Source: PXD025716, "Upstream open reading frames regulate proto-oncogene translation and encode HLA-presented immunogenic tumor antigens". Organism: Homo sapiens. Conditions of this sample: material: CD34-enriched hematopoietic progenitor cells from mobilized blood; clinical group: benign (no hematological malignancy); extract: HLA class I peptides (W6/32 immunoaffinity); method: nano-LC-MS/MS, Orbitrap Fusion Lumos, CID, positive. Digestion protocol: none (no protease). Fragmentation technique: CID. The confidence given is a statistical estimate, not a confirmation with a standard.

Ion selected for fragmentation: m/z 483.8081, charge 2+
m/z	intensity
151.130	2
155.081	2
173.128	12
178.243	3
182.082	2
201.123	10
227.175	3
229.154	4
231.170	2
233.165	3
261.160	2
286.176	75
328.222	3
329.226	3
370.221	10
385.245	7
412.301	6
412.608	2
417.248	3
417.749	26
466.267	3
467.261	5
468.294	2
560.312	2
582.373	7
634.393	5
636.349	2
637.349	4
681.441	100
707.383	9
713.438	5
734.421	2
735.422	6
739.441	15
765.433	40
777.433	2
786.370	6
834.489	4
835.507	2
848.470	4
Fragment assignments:
mz,ion
155.081,PG internal
227.175,LL internal
286.176,y3
385.245,y4
582.373,b5
681.441,b6
835.507,b8
Possible sequences:
1. RLLAQVPGL [90%]
PTMs: none; Elemental formula: C44H79N13O11; Theoretical neutral mass: 965.6022 Da; Precursor error: -0.6 ppm; Bond coverage: 3 of 8; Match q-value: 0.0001; Protein's organism: Homo sapiens; Residues whose order the peaks leave open: R1-Q5, P7-G8